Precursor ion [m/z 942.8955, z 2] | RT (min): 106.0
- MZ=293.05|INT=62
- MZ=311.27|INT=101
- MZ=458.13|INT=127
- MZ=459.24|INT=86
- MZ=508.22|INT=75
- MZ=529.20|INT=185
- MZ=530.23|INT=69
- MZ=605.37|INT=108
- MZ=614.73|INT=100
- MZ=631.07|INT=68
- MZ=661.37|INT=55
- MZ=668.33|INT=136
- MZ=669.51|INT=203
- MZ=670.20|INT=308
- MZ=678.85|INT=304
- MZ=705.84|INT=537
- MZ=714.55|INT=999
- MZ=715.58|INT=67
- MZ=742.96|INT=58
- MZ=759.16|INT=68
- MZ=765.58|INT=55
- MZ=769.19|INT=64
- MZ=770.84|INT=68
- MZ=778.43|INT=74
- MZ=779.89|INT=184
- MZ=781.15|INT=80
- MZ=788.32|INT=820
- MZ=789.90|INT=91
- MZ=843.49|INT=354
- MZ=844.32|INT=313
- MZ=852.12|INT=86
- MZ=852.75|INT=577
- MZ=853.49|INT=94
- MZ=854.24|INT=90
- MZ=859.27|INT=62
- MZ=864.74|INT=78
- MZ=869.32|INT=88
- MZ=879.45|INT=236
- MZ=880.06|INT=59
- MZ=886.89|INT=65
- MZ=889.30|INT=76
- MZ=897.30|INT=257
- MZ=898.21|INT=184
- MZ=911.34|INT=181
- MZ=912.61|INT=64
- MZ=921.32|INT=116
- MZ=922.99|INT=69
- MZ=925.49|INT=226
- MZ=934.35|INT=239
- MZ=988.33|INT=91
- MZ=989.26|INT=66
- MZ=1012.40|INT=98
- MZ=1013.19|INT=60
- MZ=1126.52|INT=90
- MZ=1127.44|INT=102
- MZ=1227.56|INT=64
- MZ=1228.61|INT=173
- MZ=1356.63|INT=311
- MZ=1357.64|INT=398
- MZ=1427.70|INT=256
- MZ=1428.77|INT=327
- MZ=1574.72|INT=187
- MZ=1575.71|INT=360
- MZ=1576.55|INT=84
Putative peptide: [TMT6plex]-DYC[Carbamidomethyl]TQDNTEAFEY, probability 0.99
Mods: a TMT 6/10/11-plex tag on the N-terminus and carbamidomethylation on C3 | Elemental formula: C78[13C]4H114N17[15N]O31S | From protein: 40S ribosomal protein S12 (PAPYR_5805, A0ABQ8UL29) | Location: 370-382 | Observed mass: 1883.776 Da | Termini: one end was not made by the enzyme | Residues whose order the peaks leave open: D1-Y2, T4-Q5, E12-Y13
Assignments: {"293.05": "y2-H2O", "311.27": "y2", "458.13": "y3", "508.22": "b2", "529.20": "y4", "530.23": "y4 13C", "668.33": "b3", "879.45": "b5-H2O", "897.30": "b5", "898.21": "b5 13C", "988.33": "y8", "989.26": "y8 13C", "1012.40": "b6", "1126.52": "b7", "1227.56": "b8", "1356.63": "b9", "1427.70": "b10", "1574.72": "b11"}

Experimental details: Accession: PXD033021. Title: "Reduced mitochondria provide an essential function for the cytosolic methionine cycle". Organism of origin: Paratrimastix pyriformis. The sample: material: cells; tmt channels: differential centrifugation subcellular fractions (LOPIT). The protease used was trypsin. Measured on Orbitrap Fusion (CID). Low-resolution MS/MS; allow 0.5 m/z on fragment masses.